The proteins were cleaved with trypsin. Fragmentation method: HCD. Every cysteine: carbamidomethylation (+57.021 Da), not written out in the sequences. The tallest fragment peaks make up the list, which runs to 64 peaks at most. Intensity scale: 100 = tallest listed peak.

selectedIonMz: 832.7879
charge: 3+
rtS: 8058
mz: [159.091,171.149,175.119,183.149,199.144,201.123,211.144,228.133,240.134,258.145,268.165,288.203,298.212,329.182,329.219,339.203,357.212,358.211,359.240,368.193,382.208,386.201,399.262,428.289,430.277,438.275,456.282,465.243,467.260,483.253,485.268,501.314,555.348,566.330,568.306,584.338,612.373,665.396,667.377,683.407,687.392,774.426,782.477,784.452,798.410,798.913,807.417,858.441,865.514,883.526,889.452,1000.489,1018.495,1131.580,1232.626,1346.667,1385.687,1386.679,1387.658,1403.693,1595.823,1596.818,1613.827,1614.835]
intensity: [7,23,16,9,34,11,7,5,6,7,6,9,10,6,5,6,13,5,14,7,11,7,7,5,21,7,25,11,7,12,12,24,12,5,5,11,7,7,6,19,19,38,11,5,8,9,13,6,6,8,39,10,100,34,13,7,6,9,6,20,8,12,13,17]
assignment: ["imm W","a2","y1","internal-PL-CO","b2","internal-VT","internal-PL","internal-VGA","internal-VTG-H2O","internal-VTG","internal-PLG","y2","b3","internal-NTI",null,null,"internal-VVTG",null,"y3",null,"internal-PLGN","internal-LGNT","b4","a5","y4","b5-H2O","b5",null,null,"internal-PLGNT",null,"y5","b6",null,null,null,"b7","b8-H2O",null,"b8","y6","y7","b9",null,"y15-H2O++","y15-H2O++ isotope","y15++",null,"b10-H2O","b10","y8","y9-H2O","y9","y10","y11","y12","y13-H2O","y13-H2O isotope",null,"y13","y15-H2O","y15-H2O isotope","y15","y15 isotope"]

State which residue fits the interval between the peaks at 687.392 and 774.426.
A difference of 87.034 is observed; it matches serine (S), residue mass 87.032.

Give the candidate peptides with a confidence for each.
1) VVVTGVGAVTPLGNTIEDSWAAAIR [99%]

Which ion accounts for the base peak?
m/z 1018.495 is identified as y9, representing the last 9 residues (EDSWAAAIR), charge 1+.

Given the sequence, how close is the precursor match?
The calculated value is m/z 832.7867, and the resulting error is +1.4 ppm.